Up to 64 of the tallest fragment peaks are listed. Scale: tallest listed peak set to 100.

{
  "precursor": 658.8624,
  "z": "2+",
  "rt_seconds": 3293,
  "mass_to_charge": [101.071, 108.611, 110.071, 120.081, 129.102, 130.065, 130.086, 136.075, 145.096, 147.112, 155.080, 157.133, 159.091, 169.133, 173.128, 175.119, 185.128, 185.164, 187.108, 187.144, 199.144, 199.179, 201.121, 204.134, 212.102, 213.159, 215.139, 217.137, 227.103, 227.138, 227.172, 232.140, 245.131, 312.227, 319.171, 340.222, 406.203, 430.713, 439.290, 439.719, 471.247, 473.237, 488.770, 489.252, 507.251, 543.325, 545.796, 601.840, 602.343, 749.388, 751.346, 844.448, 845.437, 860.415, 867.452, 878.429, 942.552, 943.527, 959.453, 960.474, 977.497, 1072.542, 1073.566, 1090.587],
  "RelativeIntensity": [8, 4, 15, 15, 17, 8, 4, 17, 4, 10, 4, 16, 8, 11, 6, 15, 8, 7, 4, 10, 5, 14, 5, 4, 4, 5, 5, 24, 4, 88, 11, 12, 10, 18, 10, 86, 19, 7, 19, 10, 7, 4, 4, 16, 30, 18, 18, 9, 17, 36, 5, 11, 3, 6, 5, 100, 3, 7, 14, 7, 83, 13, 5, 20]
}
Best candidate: (ac)-ALLVEK(gg)TSSGR
Assignment confidence: very strong
PTMs: acetylation on the N-terminus and a diglycine remnant of ubiquitin on K6
Calculated monoisotopic mass: 1315.7096 Da
Precursor error: +0.5 ppm
Observed mass: 1315.710 Da
Identified fragments:
| m/z | ion |
|---|---|
| 878.429 | y7+ |
| 227.138 | b2+ |
| 340.222 | b3+ |
| 977.497 | y8+ |
| 749.388 | y6+ |
| 507.251 | y5+ |
| 1090.587 | y9+ |
| 439.290 | b4+ |
| 406.203 | y4+ |
| 545.796 | y9++ |
| 312.227 | a3+ |
| 489.252 | y8++ |
| 175.119 | y1+ |
| 232.140 | y2+ |
| 439.719 | y7++ |
| 319.171 | y3+ |
| 960.474 | y8-NH3+ |
| 185.164 | int. LV-CO |
| 430.713 | y7-H2O++ |
| 860.415 | y7-H2O+ |
| 199.144 | a2+ |
| 213.159 | int. LV |
| 473.237 | int. EK(gg)T |

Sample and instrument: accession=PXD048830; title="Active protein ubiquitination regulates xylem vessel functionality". Sample from Arabidopsis thaliana. Experimental condition: material: seedling; treatment: dexamethasone (DEX); dose: 10 uM; time: 6 h; medium: Murashige and Skoog medium; extract: ubiquitin remnant (K-ε-GG) peptide immunoprecipitation. Protein cleavage by trypsin. Fragment spectra were generated by HCD and measured on Q Exactive Plus.